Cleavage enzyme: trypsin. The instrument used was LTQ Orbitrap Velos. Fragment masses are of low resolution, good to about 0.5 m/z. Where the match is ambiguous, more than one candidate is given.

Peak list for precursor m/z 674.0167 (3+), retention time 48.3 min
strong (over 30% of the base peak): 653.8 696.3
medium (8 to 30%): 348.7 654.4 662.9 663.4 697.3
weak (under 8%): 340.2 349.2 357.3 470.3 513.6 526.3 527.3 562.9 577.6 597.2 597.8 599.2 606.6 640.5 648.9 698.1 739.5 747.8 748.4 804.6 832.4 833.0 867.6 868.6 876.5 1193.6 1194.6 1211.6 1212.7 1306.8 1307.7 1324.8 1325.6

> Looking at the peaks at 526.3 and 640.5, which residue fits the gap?
It works out to 114.2, which fits asparagine (N) (residue mass 114.0).

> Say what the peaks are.
470.3 y4 | 599.2 y5 | 696.3 y6 | 348.7 y6^2 | 747.8 y13^2 | 804.6 y14^2 | 526.3 b5 | 640.5 b6 | 867.6 b8 | 562.9 b10^2 | 1211.6 b11 | 1324.8 b12 | 662.9 b12^2 | 1193.6 b11-H2O | 597.2 b11-H2O^2 | 1306.8 b12-H2O | 653.8 b12-H2O^2 | 527.3 b5 M+1 | 697.3 y6 M+1 | 868.6 b8 M+1 | 1212.7 b11 M+1 | 1325.6 b12 M+1

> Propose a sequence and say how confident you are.
GIEILNQVQESLPELSNH - 0.99

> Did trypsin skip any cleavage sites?
Count: 0.

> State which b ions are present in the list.
b5, b6, b8, b10, b11 and b12.

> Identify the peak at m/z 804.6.
Ion: y14^2. m/z: 804.6. Corresponds to the last 14 residues (LNQVQESLPELSNH), charge 2+.